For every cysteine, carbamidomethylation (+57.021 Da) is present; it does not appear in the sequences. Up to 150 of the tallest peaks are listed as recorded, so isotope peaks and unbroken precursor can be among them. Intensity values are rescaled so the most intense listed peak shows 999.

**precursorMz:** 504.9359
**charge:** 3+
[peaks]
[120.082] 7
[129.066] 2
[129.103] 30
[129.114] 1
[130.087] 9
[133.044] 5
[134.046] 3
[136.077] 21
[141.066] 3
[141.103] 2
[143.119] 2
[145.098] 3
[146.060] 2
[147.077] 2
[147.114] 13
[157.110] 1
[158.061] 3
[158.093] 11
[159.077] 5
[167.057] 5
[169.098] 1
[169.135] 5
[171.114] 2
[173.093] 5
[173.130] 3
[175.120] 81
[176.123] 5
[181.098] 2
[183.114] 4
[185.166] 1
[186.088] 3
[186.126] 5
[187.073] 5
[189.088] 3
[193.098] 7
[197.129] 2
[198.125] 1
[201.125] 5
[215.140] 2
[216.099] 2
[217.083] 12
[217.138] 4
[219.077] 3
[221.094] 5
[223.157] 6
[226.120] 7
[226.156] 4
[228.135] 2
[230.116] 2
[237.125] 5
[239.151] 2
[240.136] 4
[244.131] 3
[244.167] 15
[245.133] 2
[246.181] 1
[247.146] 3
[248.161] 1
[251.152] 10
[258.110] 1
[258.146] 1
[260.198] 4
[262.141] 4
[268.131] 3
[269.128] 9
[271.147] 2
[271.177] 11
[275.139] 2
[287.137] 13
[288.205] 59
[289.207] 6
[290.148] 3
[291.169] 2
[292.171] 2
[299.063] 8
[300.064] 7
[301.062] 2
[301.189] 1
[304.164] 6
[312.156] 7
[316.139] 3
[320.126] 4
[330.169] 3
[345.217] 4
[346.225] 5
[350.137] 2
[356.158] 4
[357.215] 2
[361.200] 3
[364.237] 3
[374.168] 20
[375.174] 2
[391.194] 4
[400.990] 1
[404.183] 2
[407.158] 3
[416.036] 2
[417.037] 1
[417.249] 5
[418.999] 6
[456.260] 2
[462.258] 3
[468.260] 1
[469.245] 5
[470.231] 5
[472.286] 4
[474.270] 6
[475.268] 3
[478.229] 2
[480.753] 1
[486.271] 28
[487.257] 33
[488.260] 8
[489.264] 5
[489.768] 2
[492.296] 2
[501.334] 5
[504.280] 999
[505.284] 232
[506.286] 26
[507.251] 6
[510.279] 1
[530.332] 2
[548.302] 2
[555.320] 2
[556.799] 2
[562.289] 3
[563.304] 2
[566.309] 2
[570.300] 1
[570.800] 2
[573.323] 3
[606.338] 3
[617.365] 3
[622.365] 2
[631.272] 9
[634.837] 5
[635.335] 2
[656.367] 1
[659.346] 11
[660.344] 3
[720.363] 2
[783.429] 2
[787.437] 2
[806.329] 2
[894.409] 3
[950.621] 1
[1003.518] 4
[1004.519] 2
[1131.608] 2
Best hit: LMHKEQESLLER (very high)
Mods: none
Elemental formula: C64H109N19O21S
Mass error: +6.1 ppm
Matched intensity: 7%
Cleavages seen: 8 of 11
Peak labels:
175.120 → y1
287.137 → y2-NH3
158.093 → y1-NH3
304.164 → y2
634.837 → y10 2+
176.123 → y1 M+1
417.249 → y3
1003.518 → y8
217.138 → a2
617.365 → y5
635.335 → y10 2+ M+1
1131.608 → y9
530.332 → y4
566.309 → y9 2+
1004.519 → y8 M+1
157.110 → y1-H2O
129.114 → R immonium

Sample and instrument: The sample was taken from Arabidopsis thaliana. Recorded for this sample: strain: Col-0; genotype: wild type; material: seedlings (cotyledons); treatment: lincomycin; time: 6 days after sowing; extract: soluble protein fraction. The sample was digested using trypsin. These spectra were measured on Q Exactive.